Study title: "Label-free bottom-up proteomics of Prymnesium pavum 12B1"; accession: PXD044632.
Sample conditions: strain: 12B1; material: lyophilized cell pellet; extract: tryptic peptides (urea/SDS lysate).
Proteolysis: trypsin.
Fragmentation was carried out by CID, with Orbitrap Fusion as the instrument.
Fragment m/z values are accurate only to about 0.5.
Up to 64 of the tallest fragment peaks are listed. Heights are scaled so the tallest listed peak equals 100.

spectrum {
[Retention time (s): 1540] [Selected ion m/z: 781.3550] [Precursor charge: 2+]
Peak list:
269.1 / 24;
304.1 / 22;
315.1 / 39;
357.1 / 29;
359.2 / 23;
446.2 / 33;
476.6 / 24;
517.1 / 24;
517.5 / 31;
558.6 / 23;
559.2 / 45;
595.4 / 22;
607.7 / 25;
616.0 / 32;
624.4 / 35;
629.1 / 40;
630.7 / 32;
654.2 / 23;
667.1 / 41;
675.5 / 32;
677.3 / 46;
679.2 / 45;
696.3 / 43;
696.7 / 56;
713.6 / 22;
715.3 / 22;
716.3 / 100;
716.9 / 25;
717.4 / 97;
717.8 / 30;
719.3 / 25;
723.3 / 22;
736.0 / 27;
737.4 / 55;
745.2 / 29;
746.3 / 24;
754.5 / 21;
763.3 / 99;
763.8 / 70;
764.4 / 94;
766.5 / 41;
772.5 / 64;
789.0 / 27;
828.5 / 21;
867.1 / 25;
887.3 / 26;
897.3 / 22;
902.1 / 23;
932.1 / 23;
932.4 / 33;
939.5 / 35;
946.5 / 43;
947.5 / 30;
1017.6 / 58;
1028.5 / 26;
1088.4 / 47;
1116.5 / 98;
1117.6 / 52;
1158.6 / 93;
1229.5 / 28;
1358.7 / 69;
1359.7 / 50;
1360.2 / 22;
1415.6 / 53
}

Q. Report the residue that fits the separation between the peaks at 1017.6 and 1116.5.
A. The step is 98.9; valine (V) has residue mass 99.1 and matches it.

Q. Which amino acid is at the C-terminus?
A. K, that is, lysine.

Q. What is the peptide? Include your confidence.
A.
  VAC(cam)DVAC(cam)RPEAEGK	0.99

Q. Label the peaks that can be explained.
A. 446.2 b4; 696.7 y12²⁺; 772.5 precursor-H2O²⁺; 932.4 b8; 946.5 y8; 947.5 y8+i; 1017.6 y9; 1116.5 y10; 1117.6 y10+i; 1158.6 b10; 1229.5 b11; 1358.7 b12; 1359.7 b12+i; 1415.6 b13

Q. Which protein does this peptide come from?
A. Tryptophan synthase beta chain-like PALP domain-containing protein (AB1Y20_001679, A0AB34KC13), residues 341 to 354.

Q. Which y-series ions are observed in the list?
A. y8, y9, y10 and y12.

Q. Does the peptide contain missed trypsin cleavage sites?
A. Zero missed sites.